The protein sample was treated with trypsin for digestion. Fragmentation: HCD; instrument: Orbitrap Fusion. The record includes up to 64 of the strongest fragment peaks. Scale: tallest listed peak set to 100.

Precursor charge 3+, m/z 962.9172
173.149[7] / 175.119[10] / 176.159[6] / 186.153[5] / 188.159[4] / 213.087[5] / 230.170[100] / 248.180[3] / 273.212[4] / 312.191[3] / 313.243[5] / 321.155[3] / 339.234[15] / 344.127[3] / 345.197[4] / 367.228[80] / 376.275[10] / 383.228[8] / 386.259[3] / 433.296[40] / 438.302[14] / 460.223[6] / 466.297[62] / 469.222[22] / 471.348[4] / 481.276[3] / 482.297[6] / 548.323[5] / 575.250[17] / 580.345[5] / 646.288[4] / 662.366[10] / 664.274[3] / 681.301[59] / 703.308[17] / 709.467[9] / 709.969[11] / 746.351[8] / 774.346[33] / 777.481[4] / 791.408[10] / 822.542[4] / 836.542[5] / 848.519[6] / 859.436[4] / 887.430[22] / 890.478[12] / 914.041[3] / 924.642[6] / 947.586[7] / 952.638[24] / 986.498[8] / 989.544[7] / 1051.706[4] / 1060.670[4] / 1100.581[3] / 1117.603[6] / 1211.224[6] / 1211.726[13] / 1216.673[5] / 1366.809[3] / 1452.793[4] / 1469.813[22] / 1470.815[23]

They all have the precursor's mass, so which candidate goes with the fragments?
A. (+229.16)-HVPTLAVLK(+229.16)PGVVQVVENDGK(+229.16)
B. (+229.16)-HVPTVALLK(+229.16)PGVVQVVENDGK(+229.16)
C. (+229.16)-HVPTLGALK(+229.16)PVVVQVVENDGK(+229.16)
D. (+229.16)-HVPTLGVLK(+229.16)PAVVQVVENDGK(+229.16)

A

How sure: almost certain
Peaks accounted for:
230.170 cleaved tag
367.228 b1
466.297 b2
433.296 y2
1470.815 y12+i
1469.813 y12
339.234 a1
438.302 a2
1211.726 y19^2+i
890.478 y6
709.969 b9^2+i
376.275 y1
662.366 y4
791.408 y5
709.467 b9^2
383.228 internal-PTLA
989.544 y7
947.586 b7
482.297 internal-PTLAV
848.519 b6
1211.224 y19^2
1117.603 y8
1216.673 y9
548.323 y3
580.345 internal-PGVVQV
1060.670 b8
1452.793 y12-17
777.481 b5
471.348 internal-LK(+229.16)
1100.581 y8-17
481.276 internal-PGVVQ
914.041 y13^2
312.191 internal-PTL